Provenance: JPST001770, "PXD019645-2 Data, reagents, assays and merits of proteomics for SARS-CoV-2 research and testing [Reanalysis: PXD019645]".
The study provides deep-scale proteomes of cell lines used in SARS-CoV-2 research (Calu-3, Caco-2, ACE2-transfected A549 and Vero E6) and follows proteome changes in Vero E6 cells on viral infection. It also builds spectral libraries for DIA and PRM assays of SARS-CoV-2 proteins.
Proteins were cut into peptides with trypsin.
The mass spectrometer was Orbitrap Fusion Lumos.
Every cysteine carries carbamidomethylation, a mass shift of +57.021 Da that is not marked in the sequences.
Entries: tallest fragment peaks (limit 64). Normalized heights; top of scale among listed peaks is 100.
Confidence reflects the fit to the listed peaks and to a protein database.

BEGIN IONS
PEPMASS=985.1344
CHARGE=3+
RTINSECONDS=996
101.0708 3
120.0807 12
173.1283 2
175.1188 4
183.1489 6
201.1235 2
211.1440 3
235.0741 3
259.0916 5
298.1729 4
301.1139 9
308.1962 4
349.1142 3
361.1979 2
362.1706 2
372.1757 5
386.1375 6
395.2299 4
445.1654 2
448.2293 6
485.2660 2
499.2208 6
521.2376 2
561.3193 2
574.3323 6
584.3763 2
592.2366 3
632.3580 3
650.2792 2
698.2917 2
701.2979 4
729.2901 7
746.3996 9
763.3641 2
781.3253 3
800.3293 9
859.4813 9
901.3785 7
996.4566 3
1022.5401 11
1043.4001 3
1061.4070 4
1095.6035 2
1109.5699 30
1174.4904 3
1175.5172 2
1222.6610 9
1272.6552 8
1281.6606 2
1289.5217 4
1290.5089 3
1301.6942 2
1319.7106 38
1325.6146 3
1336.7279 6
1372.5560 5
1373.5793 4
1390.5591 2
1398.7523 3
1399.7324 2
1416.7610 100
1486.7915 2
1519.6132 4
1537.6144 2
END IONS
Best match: DSNQFHATCLDTFPPISYLNAISWR
P(correct): 99%
Also possible: none in contention
Modifications: only the fixed ones
Formula: C133H193N35O40S
Precursor mass error: -1.7 ppm
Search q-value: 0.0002
Precursor neutral mass: 2952.381 Da
Order not shown by the fragments: D1-Q4
Ion assignments:
y12	1416.7610
y11	1319.7106
y9	1109.5699
Imm-F	120.0807
y8	1022.5401
b7	800.3293
y10	1222.6610
y6	746.3996
y7	859.4813
b6	729.2901
b8	901.3785
internal PI-CO	183.1489
y3	448.2293
b12-H2O	1372.5560
a6	701.2979
internal PIS	298.1729
internal PPI	308.1962
b13-H2O	1519.6132
b9	1061.4070
internal PPIS	395.2299
b11	1289.5217
y1	175.1188
y12-H2O	1398.7523
internal PI	211.1440
b10	1174.4904
y5	632.3580
b5	592.2366
Imm-Q	101.0708
b9-H2O	1043.4001
y4	561.3193
b12	1390.5591
y12-NH3	1399.7324
internal IS	201.1235
b4	445.1654
internal IS-CO	173.1283
y11-H2O	1301.6942
y2	361.1979